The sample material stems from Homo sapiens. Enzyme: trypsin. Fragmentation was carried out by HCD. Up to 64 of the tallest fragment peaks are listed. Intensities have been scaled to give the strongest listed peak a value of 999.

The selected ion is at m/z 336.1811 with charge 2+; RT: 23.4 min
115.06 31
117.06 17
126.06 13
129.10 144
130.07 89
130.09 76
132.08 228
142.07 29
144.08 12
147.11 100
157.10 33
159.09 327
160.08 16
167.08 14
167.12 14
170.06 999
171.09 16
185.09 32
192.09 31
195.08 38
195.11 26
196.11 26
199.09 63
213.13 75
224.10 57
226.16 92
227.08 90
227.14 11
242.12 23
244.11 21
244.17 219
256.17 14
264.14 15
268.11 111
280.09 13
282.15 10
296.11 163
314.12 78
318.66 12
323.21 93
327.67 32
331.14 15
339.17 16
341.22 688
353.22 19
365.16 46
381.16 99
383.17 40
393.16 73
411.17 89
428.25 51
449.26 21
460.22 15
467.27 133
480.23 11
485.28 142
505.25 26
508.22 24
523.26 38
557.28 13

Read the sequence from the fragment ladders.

The 2+ precursor ion, m/z 336.1811, has neutral mass 670.348 Da.

From a start of water plus a proton (19.018), the y ions read from the C-terminal end:
y1 147.11: +128.09 = K
y2 244.17: +97.06 = P
y3 341.22: +97.05 = P
y4 428.25: +87.03 = S
y5 485.28: +57.03 = G
Step from the final y ion to the whole peptide (MH+): 186.07 = W

We read the b series from the N-terminus, starting from a proton (1.007):
b2 244.11: +243.10 = a mass that would fit D + K, or D + Q, or E + N, or G + W
b3 331.14: +87.03 = S
From: last b ion; to: whole peptide (MH+ - H2O); difference: 322.20 = a stretch that the mass alone does not identify

The matching sequence is WGSPPK, which has a calculated mass of 670.344 Da.

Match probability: 99%
Fragment matches: y1-H2O at 129.10, y1-NH3 at 130.09, y1 at 147.11, immonium W at 159.09, internal-GSP-H2O at 224.10, y2-H2O at 226.16, y2-NH3 at 227.14, internal-GSP at 242.12, b2 at 244.11, y2 at 244.17, internal-SPP-H2O at 264.14, internal-SPP at 282.15, y3-H2O at 323.21, p-NH3++ at 327.67, b3 at 331.14, internal-GSPP at 339.17, y3 at 341.22, y4 at 428.25, y5-H2O at 467.27, y5 at 485.28